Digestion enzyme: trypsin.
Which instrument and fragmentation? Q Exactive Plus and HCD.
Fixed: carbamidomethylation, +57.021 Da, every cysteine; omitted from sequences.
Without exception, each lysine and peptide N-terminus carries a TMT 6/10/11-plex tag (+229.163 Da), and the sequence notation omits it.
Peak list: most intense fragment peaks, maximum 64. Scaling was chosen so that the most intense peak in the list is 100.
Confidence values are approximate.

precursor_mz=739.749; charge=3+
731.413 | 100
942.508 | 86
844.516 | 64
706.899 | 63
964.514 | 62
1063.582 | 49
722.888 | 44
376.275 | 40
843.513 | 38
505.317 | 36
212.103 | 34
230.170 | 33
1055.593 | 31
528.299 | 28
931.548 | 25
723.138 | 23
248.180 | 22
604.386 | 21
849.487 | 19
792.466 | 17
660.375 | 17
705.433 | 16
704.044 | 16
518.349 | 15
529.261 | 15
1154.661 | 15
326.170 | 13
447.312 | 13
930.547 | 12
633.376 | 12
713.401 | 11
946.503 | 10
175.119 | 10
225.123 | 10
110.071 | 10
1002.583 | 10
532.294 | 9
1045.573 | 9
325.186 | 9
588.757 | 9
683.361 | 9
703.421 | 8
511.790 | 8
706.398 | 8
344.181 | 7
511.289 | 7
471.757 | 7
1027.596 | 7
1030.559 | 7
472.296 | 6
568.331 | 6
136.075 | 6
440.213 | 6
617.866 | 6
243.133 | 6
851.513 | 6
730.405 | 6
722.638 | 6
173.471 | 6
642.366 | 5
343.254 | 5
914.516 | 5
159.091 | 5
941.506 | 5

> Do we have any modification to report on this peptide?
Yes, deamidation on N11.

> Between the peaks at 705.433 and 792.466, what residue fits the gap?
A residue mass of 87.032, that of serine (S), matches the observed gap of 87.033.

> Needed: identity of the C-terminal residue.
Residue: lysine (K).

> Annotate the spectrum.
internal-PN = 212.103, cleaved tag = 230.170, internal-PNL = 325.186, b1 = 343.254, y1 = 376.275, b2 = 472.296, y2 = 505.317, y8^2 = 532.294, y3 = 604.386, b4-18 = 642.366, b4 = 660.375, a5 = 703.421, y4 = 705.433, b5-18 = 713.401, b5 = 731.413, y5 = 792.466, y6 = 849.487, a7 = 914.516, b7 = 942.508, y7-18 = 946.503, y7 = 964.514, a8 = 1027.596, y8-18 = 1045.573, b8 = 1055.593, y8 = 1063.582, b9 = 1154.661

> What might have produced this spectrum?
LETSAPNLVVN(deam)GSTVEK
Estimated probability: 0.99

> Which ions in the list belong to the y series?
y1, y2, y3, y4, y5, y6, y7 and y8.

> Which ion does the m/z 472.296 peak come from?
m/z 472.296 represents b2, namely the first 2 residues (LE), charge 1+.

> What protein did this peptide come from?
R3H domain-containing protein (CTHT_0052000, G0SDJ4, Chaetomium thermophilum), residues 99 to 115.